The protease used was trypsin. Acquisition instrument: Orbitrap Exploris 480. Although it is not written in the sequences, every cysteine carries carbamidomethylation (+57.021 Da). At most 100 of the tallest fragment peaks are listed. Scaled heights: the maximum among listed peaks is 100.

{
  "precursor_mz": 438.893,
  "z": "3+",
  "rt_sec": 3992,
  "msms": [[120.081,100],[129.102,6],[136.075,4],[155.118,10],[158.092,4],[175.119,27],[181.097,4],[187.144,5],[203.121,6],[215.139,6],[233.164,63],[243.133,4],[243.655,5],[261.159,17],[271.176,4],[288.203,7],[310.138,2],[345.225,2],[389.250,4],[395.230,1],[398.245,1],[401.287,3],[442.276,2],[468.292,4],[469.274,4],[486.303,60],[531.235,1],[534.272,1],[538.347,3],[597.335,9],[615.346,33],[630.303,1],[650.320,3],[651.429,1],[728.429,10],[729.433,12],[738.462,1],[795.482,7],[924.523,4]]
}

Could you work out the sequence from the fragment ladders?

Precursor: m/z 438.893; charge: 3+; neutral mass: 1313.657 Da.

From a start of water plus a proton (19.018), the y ions read from the C-terminal end:
y1 175.119: +156.101 = R
y2 288.203: +113.084 = L/I
y3 401.287: +113.084 = L/I
y4 538.347: +137.060 = H
y5 651.429: +113.082 = L/I
y6 738.462: +87.033 = S
y7 795.482: +57.020 = G
y8 924.523: +129.041 = E
Whole peptide (MH+) minus the last y ion: 390.14 = an unassigned stretch

Reading, N- to C-terminus: [390.14 Da]EGSLHLLR (unresolved stretches are given as masses). L = Leu or Ile.

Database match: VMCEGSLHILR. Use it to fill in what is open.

- VMC[Carbamidomethyl]: calculated 390.140, observed 390.14
Whole peptide: calculated 1313.658 Da, measured 1313.657.

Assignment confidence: almost certain
Assignments:
mz,ion
175.12,y1
288.20,y2
795.48,y7
203.12,a2
924.52,y8
158.09,y1-NH3
271.18,y2-NH3
538.35,y4
401.29,y3
738.46,y6
651.43,y5
398.25,y7(2+)
534.27,y9-NH3(2+)